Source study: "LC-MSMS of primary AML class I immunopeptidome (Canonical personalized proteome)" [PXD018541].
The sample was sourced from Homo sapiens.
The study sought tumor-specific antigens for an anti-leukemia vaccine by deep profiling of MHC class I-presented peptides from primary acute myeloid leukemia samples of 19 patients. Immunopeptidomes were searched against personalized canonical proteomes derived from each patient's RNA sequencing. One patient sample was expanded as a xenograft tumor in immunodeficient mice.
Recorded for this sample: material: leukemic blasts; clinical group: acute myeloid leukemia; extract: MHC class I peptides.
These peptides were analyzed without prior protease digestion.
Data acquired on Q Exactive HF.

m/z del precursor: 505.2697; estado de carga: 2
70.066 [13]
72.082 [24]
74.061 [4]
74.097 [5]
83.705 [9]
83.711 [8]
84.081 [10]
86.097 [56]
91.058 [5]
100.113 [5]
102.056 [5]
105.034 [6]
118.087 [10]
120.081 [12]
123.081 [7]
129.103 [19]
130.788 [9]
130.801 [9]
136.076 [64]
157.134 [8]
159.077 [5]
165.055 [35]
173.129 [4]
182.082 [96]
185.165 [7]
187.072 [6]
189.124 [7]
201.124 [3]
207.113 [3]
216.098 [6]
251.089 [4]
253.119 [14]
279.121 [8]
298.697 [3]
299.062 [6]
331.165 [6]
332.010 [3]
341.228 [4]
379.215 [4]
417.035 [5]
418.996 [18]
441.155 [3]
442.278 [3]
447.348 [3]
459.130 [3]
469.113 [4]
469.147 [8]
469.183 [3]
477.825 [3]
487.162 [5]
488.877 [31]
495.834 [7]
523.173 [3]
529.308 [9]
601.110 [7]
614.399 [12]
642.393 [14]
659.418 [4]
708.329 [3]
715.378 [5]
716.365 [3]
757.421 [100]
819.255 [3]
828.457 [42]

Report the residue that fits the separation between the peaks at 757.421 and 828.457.
The step is 71.036; alanine (A) has residue mass 71.037 and matches it.

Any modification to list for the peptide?
The answer is no.

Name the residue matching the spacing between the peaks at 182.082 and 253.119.
That is a gap of 71.037, so it matches alanine (A) (residue mass 71.037).

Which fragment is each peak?
ion	m/z
imm. T	74.061
imm. L/I	86.097
imm. Y	136.076
a2	157.134
int. DA-CO	159.077
int. SI-CO	173.129
y1	182.082
int. DA	187.072
int. SI	201.124
y2	253.119
b3	341.228
b7++	379.215
b4	442.278
b5	529.308
a6	614.399
b6	642.393
b7	757.421
b8	828.457

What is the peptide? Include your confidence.
ALRTSIDAY [99%]

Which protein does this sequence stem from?
Clathrin heavy chain 1 (CLTC, Q00610), residues 1479 to 1487.

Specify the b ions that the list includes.
b3, b4, b5, b6, b7 and b8.